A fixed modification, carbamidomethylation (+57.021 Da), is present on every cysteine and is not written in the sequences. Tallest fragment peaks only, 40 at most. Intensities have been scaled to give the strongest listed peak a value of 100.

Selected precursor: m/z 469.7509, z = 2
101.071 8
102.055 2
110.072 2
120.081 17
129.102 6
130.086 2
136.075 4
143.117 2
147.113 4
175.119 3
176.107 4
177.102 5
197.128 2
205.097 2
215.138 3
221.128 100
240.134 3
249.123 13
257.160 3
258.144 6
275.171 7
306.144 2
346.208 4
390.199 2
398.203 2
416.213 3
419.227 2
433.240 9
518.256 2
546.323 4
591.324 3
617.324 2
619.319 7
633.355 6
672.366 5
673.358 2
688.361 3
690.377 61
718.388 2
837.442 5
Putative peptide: TFGSLSAQK (confident)
Calculated mass: 937.4869 Da; Error: +0.4 ppm; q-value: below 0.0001; Protein's organism: Marchantia polymorpha; Stretches of unproven order: none
Assignments:
* 147.113 = y1
* 275.171 = y2
* 346.208 = y3
* 433.240 = y4
* 546.323 = y5
* 633.355 = y6
* 690.377 = y7
* 837.442 = y8
* 419.227 = y8++
* 249.123 = b2
* 306.144 = b3
* 129.102 = y1-H2O
* 130.086 = y1-NH3
* 257.160 = y2-H2O
* 258.144 = y2-NH3
* 416.213 = y4-NH3
* 672.366 = y7-H2O
* 221.128 = a2
* 177.102 = internal FG-CO
* 205.097 = internal FG
* 101.071 = imm(Q)
* 120.081 = imm(F)

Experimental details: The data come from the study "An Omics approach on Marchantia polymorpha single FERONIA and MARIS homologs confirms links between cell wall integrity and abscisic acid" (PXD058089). Sample from Marchantia polymorpha. Recorded for this sample: run type: fraction series; material: thallus with rhizoids; pooled conditions: Tak-1, Tak-2, Mpfer-1, Mpmri-1; extract: strong cation exchange fractionation; fraction: SCX fraction 8. Protein digestion was performed with trypsin. The instrument in this experiment was Q Exactive Plus; ions were fragmented by HCD.